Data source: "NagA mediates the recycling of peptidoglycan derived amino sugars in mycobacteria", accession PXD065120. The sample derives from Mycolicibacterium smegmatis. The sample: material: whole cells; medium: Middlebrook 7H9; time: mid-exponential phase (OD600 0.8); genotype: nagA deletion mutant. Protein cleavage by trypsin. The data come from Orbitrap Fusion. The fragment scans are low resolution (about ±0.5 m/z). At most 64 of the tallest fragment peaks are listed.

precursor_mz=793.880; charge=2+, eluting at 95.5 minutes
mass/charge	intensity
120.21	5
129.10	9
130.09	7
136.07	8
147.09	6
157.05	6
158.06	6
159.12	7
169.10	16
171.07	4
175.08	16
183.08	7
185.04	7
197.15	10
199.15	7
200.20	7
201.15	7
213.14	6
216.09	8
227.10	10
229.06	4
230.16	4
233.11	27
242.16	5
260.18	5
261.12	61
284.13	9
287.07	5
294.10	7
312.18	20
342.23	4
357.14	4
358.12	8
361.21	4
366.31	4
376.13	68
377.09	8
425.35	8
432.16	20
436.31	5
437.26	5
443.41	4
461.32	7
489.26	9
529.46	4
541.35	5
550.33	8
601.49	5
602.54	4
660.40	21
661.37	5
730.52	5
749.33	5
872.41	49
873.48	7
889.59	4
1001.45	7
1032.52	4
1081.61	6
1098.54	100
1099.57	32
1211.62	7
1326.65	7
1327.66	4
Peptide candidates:
1. M(+15.99)LDLPEPDLDAWR	0.99
Calculated mass: 1585.7446 Da | Backbone bonds with an ion: 9 of 12 | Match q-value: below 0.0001 | Protein: Aminotransferase class IV (dat, I7GEU9) | Residues the ladder does not order: M1-L2, P7-D8, L9-D10
Interpreted peaks:
  157.05 y1-H2O
  158.06 y1-NH3
  159.12 immonium W
  175.08 y1
  233.11 a2
  261.12 b2
  358.12 b3-H2O
  361.21 y2
  376.13 b3
  377.09 b3 13C
  432.16 y3
  461.32 a4
  489.26 b4
  660.40 y5
  661.37 y5 13C
  872.41 y7
  873.48 y7 13C
  1001.45 y8
  1098.54 y9
  1099.57 y9 13C
  1211.62 y10
  1326.65 y11
  1327.66 y11 13C